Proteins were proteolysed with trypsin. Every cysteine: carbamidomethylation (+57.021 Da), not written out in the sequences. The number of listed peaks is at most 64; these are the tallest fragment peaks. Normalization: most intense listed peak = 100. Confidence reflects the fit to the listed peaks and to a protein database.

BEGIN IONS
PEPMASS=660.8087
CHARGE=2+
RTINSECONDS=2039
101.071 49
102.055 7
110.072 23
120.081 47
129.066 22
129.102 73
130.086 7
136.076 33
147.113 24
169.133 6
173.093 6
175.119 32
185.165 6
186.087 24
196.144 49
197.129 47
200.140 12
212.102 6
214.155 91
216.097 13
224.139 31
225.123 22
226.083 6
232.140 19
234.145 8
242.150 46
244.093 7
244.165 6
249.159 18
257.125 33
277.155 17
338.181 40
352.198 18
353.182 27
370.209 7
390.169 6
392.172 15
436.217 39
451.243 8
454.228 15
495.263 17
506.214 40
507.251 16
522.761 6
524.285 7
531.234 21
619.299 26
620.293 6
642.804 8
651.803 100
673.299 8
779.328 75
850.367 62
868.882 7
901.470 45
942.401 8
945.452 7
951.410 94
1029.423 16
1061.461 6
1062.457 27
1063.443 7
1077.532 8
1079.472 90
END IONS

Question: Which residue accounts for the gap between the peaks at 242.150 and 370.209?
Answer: The interval measures 128.059 and matches glutamine (Q), residue mass 128.059.

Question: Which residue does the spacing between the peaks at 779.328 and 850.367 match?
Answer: The gap equals 71.039 and corresponds to alanine (A), which has a residue mass of 71.037.

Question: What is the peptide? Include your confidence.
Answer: {"QIQTACINCGR": 0.99}

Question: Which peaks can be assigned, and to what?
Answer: y1 at 175.119, y2 at 232.140, y3 at 392.172, y4 at 506.214, y5 at 619.299, y6 at 779.328, y6^2 at 390.169, y7 at 850.367, y8 at 951.410, y9 at 1079.472, b2 at 242.150, b3 at 370.209, y9-18 at 1061.461, y9-18^2 at 531.234, b2-18 at 224.139, b2-17 at 225.123, b3-18 at 352.198, b3-17 at 353.182, b4-17 at 454.228, b5-18 at 524.285, a1 at 101.071, a2 at 214.155, parent-18^2 at 651.803, internal TA at 173.093

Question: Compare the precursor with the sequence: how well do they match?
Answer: The calculated m/z comes out at 660.8110, for an error of -3.5 ppm.

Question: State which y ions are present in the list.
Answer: y1, y2, y3, y4, y5, y6, y7, y8 and y9.

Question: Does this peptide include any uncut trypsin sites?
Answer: No site was missed.